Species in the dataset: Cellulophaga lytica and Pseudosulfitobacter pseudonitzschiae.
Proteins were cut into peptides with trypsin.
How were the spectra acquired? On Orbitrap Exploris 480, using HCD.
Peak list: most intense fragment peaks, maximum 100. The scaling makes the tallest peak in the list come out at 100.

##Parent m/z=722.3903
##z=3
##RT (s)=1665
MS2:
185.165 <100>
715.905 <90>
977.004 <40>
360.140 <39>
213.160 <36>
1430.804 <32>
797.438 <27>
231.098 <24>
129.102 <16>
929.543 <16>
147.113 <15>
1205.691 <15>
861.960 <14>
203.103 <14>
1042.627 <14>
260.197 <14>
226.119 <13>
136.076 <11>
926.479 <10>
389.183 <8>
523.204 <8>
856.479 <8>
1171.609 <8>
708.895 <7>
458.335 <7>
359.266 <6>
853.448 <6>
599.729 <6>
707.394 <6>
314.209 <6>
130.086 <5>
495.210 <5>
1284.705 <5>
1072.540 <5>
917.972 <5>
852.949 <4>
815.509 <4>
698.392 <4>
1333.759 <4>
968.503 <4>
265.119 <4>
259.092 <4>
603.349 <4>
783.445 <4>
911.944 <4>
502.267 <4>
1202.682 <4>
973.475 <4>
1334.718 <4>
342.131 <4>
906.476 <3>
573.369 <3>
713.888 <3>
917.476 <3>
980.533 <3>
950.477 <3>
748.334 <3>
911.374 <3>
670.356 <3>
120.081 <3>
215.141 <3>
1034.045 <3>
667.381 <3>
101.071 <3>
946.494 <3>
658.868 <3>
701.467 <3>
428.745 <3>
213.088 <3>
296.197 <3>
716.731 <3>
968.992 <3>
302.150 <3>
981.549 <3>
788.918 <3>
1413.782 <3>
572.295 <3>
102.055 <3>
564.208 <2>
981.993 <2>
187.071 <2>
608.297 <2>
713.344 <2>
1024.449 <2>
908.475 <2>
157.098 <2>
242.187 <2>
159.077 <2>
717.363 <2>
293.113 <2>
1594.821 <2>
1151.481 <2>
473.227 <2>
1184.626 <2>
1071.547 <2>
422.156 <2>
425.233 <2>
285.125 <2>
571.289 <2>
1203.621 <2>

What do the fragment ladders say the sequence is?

For precursor m/z 722.3903 and charge 3+: neutral mass 2164.149 Da.

Beginning at water plus a proton (19.018), read the y ions from the C-terminus:
y1 147.113: +128.095 = K
y2 260.197: +113.084 = L/I
y3 359.266: +99.069 = V
y4 458.335: +99.069 = V
y(n) 929.543: +471.208 = an unread stretch
y(n) 1042.627: +113.084 = L/I
y(n) 1205.691: +163.064 = Y
y(n) 1333.759: +128.068 = Q
y(n) 1430.804: +97.045 = P
Remaining mass between the last y ion and MH+: 734.35 = an unread stretch

The b series is read from the N-terminus and starts from a proton (1.007):
b2 213.160: +212.153 = a mass that would fit L/I + V
b3 314.209: +101.049 = T
b5 572.295: +258.086 = possibly E + E

Across the two ladders, b 572.295 to the complement of y 1430.804: 163.06 = Y

That gives [212.153 Da]T[258.086 Da]YPQYL[471.208 Da]VVLK; these steps do not settle the rest. Any L could be I.

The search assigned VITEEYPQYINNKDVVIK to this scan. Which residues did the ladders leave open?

212.153 = VI (calculated 212.152)
258.086 = EE (calculated 258.085)
471.208 = NNKD (calculated 471.208)
The peptide's calculated mass is 2164.142 Da.

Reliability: 99%
Ion assignments: 147.11 y1+, 260.20 y2+, 359.27 y3+, 458.34 y4+, 929.54 y8+, 1042.63 y9+, 1205.69 y10+, 603.35 y10++, 1333.76 y11+, 667.38 y11++, 1430.80 y12+, 715.91 y12++, 797.44 y13++, 861.96 y14++, 926.48 y15++, 977.00 y16++, 213.16 b2+, 314.21 b3+, 572.30 b5+, 129.10 y1-H2O+, 130.09 y1-NH3+, 242.19 y2-H2O+, 658.87 y11-NH3++, 1413.78 y12-NH3+, 707.39 y12-NH3++, 788.92 y13-NH3++, 852.95 y14-H2O++, 853.45 y14-NH3++, 917.48 y15-H2O++, 917.97 y15-NH3++, 296.20 b3-H2O+, 185.17 a2+, 203.10 internal-TE-CO, 213.09 internal-TE-H2O, 215.14 internal-IT, 226.12 internal-PQ, 231.10 internal-TE, 259.09 internal-EE, 265.12 internal-EY-CO, 293.11 internal-EY, 342.13 internal-TEE-H2O, 360.14 internal-TEE, 389.18 internal-YPQ, 422.16 internal-EEY, 473.23 internal-ITEE, 502.27 internal-PQYI, 523.20 internal-TEEY, 101.07 imm Q, 102.06 imm E, 136.08 imm Y